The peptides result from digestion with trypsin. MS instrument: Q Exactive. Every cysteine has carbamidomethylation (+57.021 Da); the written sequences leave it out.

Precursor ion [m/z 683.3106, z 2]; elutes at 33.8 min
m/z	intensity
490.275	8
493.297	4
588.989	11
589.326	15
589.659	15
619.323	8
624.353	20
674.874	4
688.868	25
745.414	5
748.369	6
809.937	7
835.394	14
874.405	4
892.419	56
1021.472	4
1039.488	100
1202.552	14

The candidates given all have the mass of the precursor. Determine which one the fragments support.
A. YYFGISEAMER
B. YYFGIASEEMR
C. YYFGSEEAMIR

Answer: C

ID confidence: 99%
Peaks accounted for: 1039.488 -> y9, 892.419 -> y8, 835.394 -> y7, 1202.552 -> y10, 619.323 -> y5, 748.369 -> y6, 874.405 -> y8-H2O, 1021.472 -> y9-H2O